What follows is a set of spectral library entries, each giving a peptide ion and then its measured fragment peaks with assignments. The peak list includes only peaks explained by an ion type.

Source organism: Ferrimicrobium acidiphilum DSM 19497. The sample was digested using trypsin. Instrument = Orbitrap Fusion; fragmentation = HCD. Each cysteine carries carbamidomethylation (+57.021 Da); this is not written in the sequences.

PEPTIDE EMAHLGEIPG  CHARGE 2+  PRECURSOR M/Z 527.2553
{173.092, 999} "y2"
{437.214, 20} "internal-HLGE"
{451.177, 41} "b4-H2O"
{469.188, 56} "b4"
{554.274, 20} "a5"
{564.266, 35} "b5-H2O"
{582.270, 106} "b5"
{639.290, 36} "b6"
{740.342, 43} "a7"
{750.325, 146} "b7-H2O"
{768.333, 440} "b7"
{853.424, 129} "a8"
{863.407, 115} "b8-H2O"
{881.418, 470} "b8"
Confidence: high

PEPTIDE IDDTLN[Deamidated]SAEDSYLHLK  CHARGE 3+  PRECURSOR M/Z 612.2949
{201.124, 176} "a2"
{217.083, 119} "internal-DT"
{229.119, 328} "b2"
{260.195, 152} "y2"
{314.098, 186} "internal-DDT-H2O"
{332.109, 276} "internal-DDT"
{344.145, 99} "b3"
{397.257, 191} "y3"
{427.183, 243} "b4-H2O"
{445.194, 216} "b4"
{510.339, 199} "y4"
{581.785, 110} "y10(2+)"
{639.305, 539} "y11(2+)"
{673.411, 113} "y5"
{686.841, 94} "y12-H2O(2+)"
{695.849, 569} "y12(2+)"
{746.374, 243} "y13(2+)"
{760.437, 216} "y6"
{794.878, 149} "y14-H2O(2+)"
{803.885, 330} "y14(2+)"
{852.398, 196} "y15-H2O(2+)"
{861.398, 443} "y15(2+)"
{861.902, 610} "y15(2+) isotope"
{875.463, 526} "y7"
{986.491, 96} "y8-H2O"
{1004.510, 488} "y8"
{1075.549, 376} "y9"
{1162.581, 261} "y10"
{1277.604, 999} "y11"
Confidence: high

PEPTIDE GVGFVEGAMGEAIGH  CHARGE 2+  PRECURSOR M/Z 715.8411
{129.102, 160} "a2"
{156.077, 185} "y1"
{157.097, 152} "b2"
{177.102, 194} "internal-GF-CO"
{201.125, 50} "internal-VE-CO"
{205.098, 150} "internal-GF"
{213.098, 360} "y2"
{214.119, 256} "b3"
{229.119, 75} "internal-VE"
{258.111, 49} "internal-EGA"
{304.165, 110} "internal-VGF"
{326.182, 146} "y3"
{333.193, 422} "a4"
{361.188, 327} "b4"
{397.220, 227} "y4"
{432.262, 215} "a5"
{433.207, 44} "internal-GFVE"
{460.254, 81} "b5"
{526.270, 54} "y5"
{535.753, 43} "y11(2+)"
{571.294, 60} "b6-H2O"
{583.286, 367} "y6"
{687.320, 64} "y14(2+)"
{706.837, 72} "precursor-H2O(2+)"
{785.366, 224} "y8"
{824.367, 53} "y9-H2O"
{842.385, 937} "y9"
{953.416, 263} "y10-H2O"
{971.428, 999} "y10"
{1070.495, 776} "y11"
{1274.583, 179} "y13"
Confidence: high